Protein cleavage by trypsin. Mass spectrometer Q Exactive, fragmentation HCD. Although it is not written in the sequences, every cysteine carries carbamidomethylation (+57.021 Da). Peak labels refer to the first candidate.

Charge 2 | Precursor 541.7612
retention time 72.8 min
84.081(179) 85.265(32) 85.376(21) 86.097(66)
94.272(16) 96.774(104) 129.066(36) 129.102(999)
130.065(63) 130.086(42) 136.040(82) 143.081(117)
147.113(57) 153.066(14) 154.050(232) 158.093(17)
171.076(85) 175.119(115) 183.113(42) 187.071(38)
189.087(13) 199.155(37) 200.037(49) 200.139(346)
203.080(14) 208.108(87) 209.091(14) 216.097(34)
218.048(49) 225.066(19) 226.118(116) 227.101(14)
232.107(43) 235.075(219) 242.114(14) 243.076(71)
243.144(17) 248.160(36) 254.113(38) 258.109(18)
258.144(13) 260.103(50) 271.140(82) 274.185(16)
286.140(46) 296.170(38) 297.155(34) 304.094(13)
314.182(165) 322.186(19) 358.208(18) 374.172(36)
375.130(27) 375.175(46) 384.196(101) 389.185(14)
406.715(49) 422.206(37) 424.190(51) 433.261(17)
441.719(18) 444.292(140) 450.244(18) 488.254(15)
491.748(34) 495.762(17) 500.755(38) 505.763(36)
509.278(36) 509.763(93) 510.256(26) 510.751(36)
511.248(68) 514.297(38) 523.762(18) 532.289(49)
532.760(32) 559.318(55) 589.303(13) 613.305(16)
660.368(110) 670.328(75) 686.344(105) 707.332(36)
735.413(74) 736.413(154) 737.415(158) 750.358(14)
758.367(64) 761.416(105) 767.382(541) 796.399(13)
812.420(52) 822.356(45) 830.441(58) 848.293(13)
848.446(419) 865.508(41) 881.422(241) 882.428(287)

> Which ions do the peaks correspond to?
175.119	y1
274.185	y2
444.292	y4
559.318	y5
660.368	y6
761.416	y7
848.446	y8
235.075	b2
158.093	y1-NH3
830.441	y8-H2O
171.076	b2-CH4SO
258.109	b3-CH4SO
304.094	b3-H2O
509.763	precursor-CH4SO^2+
532.760	precursor-H2O^2+
86.097	immonium L/I

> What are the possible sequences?
SM[Oxidation]STTDGLVR (confidence 0.99)

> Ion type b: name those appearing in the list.
b2.

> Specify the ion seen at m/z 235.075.
It is b2 at m/z 235.075: the first 2 residues (SM), charge 1+.